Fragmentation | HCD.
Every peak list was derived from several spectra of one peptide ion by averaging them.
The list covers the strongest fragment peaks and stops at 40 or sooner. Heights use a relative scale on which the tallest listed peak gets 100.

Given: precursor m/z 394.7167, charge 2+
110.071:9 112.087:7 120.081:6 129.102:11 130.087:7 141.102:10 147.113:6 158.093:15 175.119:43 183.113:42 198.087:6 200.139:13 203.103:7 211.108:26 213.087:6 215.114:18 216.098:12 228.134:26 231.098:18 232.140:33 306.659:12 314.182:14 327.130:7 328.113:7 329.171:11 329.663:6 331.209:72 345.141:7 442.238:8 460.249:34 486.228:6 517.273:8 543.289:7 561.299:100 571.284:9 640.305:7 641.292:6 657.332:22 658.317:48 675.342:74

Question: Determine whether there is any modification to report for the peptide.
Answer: No modification to report.

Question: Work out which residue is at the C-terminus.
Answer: Arginine, written R.

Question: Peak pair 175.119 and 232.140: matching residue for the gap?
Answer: Gap of 57.021 observed, consistent with residue mass 57.021 for glycine (G).

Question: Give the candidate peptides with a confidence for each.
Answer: {"LNTEVGR": "secure"}

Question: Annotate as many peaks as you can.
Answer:
175.12	y1 +R
232.14	y2 +G
331.21	y3 +V
460.25	y4 +E
561.30	y5 +T
675.34	y6 +N
228.13	b2 +LN
158.09	y1-NH3
215.11	y2-NH3
314.18	y3-NH3
442.24	y4-H2O
543.29	y5-H2O
657.33	y6-H2O
658.32	y6-NH3
329.66	y6-NH3(2+)
211.11	b2-NH3
200.14	a2
198.09	internal NT-H2O
203.10	internal TE-CO
213.09	internal TE-H2O
216.10	internal NT
231.10	internal TE
327.13	internal NTE-H2O
345.14	internal NTE
112.09	immonium R-NH3

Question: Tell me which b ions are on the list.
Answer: b2.

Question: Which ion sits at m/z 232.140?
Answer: The peak at m/z 232.140 is y2: the last 2 residues (GR), charge 1+.